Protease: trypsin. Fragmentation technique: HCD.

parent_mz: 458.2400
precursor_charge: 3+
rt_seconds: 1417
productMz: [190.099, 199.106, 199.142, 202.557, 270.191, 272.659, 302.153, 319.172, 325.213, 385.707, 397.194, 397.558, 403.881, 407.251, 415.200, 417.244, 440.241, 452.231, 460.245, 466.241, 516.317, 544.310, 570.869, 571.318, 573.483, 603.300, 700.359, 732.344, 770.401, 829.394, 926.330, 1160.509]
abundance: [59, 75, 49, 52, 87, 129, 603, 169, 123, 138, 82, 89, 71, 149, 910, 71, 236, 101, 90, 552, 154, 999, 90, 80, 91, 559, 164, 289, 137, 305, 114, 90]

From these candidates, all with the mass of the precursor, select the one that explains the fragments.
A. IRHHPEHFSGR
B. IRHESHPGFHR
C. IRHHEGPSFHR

Final answer: A, IRHHPEHFSGR.

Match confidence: 99%
Peak labels: {"270.191": "b2", "272.659": "b4 2+", "302.153": "y5 2+", "319.172": "y3", "385.707": "b6 2+", "407.251": "b3", "415.200": "y7 2+", "452.231": "prec-H2O 3+", "466.241": "y4", "516.317": "a4", "544.310": "b4", "603.300": "y5", "732.344": "y6", "770.401": "b6", "829.394": "y7"}